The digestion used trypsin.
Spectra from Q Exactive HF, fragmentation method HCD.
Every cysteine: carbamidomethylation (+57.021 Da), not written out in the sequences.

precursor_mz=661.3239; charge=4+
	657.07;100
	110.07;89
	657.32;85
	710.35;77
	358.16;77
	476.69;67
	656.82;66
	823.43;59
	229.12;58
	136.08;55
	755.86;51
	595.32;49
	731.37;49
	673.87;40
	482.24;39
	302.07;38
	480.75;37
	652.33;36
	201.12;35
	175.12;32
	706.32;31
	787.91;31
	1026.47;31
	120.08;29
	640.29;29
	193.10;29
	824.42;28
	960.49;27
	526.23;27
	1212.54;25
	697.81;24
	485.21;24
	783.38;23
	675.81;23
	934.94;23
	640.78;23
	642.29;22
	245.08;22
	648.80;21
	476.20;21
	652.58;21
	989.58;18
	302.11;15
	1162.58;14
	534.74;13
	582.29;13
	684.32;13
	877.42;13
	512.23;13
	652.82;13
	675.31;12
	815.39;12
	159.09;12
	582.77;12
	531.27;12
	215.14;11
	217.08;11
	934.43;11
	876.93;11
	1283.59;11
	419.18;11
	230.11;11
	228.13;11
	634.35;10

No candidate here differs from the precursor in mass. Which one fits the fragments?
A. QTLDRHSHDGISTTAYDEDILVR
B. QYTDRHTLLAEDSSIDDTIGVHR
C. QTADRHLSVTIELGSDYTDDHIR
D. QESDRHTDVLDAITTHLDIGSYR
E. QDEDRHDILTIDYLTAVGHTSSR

Option D, QESDRHTDVLDAITTHLDIGSYR.

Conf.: 99%
Assignments: precursor-NH3++++ at 657.07; imm. H at 110.07; precursor-NH3++++ iso1 at 657.32; y6 at 710.35; b8-NH3++ at 476.69; precursor-H2O++++ at 656.82; y7 at 823.43; internal LD at 229.12; imm. Y at 136.08; y5 at 595.32; y13++ at 731.37; y12++ at 673.87; y4 at 482.24; y8++ at 480.75; internal LD-CO at 201.12; y1 at 175.12; y14++ at 787.91; y8 at 960.49; b9-NH3++ at 526.23; b8++ at 485.21; b12-NH3++ at 675.81; b11++ at 648.80; b8-H2O++ at 476.20; y10 at 1162.58; b9++ at 534.74; b12++ at 684.32; b12-H2O++ at 675.31; b10-NH3++ at 582.77; y9++ at 531.27; internal IT at 215.14; internal ES at 217.08; b7-NH3++ at 419.18; a2 at 230.11